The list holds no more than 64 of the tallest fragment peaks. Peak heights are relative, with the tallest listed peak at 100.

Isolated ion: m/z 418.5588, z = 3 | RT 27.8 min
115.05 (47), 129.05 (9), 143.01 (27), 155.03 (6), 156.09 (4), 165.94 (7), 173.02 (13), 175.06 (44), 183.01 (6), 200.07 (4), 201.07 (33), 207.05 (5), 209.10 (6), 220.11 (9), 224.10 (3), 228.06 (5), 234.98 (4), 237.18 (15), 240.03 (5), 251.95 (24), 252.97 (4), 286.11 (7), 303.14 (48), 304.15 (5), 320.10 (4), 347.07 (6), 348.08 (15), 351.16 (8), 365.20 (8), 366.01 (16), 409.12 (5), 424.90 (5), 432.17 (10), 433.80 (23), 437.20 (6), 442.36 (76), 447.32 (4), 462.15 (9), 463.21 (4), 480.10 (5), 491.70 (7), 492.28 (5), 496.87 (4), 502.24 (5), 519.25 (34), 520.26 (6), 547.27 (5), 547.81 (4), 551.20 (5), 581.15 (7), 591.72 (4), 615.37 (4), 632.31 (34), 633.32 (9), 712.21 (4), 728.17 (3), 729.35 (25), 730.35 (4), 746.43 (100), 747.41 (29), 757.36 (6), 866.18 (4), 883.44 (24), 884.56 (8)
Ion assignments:
mz,ion
175.06,y1 +R
303.14,y2 +K
432.17,y3 +E
519.25,y4 +S
632.31,y5 +L
746.43,y6 +N
883.44,y7 +H
442.36,y7++
491.70,y8++ +V
591.72,y10++ +AE
143.01,b2 +AA
286.11,y2-NH3
502.24,y4-NH3
729.35,y6-NH3
115.05,a2
520.26,y4 13C
633.32,y5 13C
730.35,y6-NH3 13C
747.41,y6 13C
884.56,y7 13C
Match: AAEVHNLSEKR (confidence 99%)
Calculated monoisotopic mass: 1252.6524 Da
Share of listed intensity explained: 62%
Backbone bonds with an ion: 10 of 10
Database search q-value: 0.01
Measured neutral mass: 1252.655 Da
Order not shown by the fragments: none

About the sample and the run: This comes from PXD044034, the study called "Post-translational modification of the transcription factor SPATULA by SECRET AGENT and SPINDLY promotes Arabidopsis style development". Material from Arabidopsis thaliana was analysed. The sample: material: inflorescence. Cleavage enzyme: trypsin. Data were collected with HCD fragmentation on Orbitrap Fusion. Fragment m/z values are accurate only to about 0.5.